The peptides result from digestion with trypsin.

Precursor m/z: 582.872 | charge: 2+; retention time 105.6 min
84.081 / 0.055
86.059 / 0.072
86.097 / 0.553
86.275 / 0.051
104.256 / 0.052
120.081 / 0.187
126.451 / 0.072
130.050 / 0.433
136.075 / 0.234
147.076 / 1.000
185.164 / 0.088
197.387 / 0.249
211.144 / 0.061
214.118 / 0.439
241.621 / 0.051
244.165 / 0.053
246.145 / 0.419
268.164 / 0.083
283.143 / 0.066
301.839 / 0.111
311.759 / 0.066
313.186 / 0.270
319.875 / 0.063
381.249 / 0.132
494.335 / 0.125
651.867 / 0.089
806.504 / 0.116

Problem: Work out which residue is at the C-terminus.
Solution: Q = glutamine.

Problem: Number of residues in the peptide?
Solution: 11 residues.

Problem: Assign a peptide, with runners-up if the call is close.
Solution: VNVLGPLLLVQ
Certainty: very strong

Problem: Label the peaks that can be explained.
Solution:
* 86.097 = L/I immonium
* 130.050 = y1-17
* 147.076 = y1
* 211.144 = internal PL
* 214.118 = b2
* 246.145 = y2
* 268.164 = internal LGP
* 313.186 = b3
* 381.249 = internal LGPL

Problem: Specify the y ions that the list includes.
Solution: y1 and y2.

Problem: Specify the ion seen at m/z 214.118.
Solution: The signal at m/z 214.118 is annotated b2: the first 2 residues (VN), charge 1+.

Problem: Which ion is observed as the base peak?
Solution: Peak m/z 147.076 -> y1: the last residue (Q), charge 1+.